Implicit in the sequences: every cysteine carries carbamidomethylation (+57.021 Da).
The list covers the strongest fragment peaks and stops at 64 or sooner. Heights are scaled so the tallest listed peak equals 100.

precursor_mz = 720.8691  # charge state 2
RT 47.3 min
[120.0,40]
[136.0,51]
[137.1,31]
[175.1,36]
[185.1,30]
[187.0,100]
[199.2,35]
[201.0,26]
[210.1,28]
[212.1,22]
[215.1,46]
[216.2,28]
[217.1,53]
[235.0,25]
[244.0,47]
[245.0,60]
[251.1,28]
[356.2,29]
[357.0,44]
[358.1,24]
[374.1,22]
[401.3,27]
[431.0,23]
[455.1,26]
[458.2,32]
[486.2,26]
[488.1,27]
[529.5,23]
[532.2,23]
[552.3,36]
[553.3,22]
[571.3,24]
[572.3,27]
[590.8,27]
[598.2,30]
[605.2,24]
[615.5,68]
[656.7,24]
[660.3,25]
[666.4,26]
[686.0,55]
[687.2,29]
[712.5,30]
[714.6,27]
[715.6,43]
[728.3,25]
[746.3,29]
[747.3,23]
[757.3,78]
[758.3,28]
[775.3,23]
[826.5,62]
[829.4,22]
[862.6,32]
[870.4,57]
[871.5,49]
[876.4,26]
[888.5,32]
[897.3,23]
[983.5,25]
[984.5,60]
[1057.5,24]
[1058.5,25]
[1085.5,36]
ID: TLNELLAAEDTDK[Label:13C(6)15N(2)] (confidence 99%)
Formula: C54[13C]6H101N13[15N]2O25 | Precursor error: +0.1 ppm | Share of listed intensity explained: 24% | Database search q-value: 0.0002 | Species: Saccharomyces cerevisiae | Order taken from the database: T1-L2, N3-E4, D10-K13
Peak labels:
[120.0,40] ?
[136.0,51] ?
[137.1,31] ?
[175.1,36] ?
[185.1,30] ?
[187.0,100] a(2)
[199.2,35] ?
[201.0,26] ?
[210.1,28] ?
[212.1,22] ?
[215.1,46] b(2)
[216.2,28] ?
[217.1,53] ?
[235.0,25] ?
[244.0,47] ?
[245.0,60] ?
[251.1,28] ?
[356.2,29] ?
[357.0,44] ?
[358.1,24] ?
[374.1,22] ?
[401.3,27] ?
[431.0,23] ?
[455.1,26] ?
[458.2,32] b(4)
[486.2,26] y(4)
[488.1,27] ?
[529.5,23] ?
[532.2,23] ?
[552.3,36] ?
[553.3,22] ?
[571.3,24] b(5)
[572.3,27] ?
[590.8,27] ?
[598.2,30] y(5)-NH3
[605.2,24] ?
[615.5,68] ?
[656.7,24] ?
[660.3,25] ?
[666.4,26] b(6)-H2O
[686.0,55] ?
[687.2,29] ?
[712.5,30] ?
[714.6,27] ?
[715.6,43] ?
[728.3,25] ?
[746.3,29] ?
[747.3,23] ?
[757.3,78] y(7)
[758.3,28] y(7) 13C
[775.3,23] ?
[826.5,62] b(8)
[829.4,22] ?
[862.6,32] ?
[870.4,57] y(8)
[871.5,49] ?
[876.4,26] ?
[888.5,32] ?
[897.3,23] ?
[983.5,25] y(9)
[984.5,60] ?
[1057.5,24] ?
[1058.5,25] ?
[1085.5,36] ?

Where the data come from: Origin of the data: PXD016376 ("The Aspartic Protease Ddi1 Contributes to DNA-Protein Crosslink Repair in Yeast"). organism=Saccharomyces cerevisiae. The study asks whether the conserved aspartic protease Ddi1 helps repair DNA-protein crosslinks in budding yeast. Chromatin from yeast lacking WSS1 and DDI1, complemented with either wild-type DDI1 or the protease-dead ddi1-D220A and treated with hydroxyurea, was compared by SILAC proteomics. Experimental condition: material: chromatin fraction. The digesting enzyme was trypsin. Acquired on Orbitrap Fusion with HCD. Fragment m/z values are accurate only to about 0.5.